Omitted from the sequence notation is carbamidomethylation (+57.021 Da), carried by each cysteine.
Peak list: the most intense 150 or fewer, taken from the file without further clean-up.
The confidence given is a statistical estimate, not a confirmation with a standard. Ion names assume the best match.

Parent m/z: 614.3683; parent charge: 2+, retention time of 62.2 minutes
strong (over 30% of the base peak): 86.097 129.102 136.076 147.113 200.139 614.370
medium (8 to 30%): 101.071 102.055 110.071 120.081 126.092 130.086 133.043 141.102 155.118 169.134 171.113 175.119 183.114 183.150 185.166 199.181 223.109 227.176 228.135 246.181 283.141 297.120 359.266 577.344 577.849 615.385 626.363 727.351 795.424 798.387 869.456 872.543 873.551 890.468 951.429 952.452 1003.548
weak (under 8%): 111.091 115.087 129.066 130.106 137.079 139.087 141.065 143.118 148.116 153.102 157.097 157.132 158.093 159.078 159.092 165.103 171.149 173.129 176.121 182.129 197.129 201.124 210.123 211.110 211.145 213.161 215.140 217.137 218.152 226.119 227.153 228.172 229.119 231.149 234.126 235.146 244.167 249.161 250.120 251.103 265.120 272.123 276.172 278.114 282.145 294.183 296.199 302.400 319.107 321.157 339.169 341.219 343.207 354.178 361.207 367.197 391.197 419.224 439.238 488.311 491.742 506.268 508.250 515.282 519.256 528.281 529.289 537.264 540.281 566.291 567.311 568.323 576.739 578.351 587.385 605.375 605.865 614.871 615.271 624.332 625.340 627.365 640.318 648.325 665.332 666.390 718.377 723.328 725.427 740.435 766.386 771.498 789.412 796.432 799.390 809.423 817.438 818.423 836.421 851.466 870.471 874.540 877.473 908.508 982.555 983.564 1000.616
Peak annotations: -
Rank 1: not identified

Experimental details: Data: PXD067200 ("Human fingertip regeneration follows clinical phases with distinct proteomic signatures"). The sample material stems from Homo sapiens. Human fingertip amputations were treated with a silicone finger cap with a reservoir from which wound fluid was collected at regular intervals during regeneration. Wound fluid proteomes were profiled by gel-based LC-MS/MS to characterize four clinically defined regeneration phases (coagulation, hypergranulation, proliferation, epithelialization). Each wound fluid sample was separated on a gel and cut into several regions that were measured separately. Sample conditions: material: wound fluid; clinical group: fingertip amputation wound; treatment: silicone finger cap. The protease used was trypsin. For these measurements the instrument was Q Exactive HF.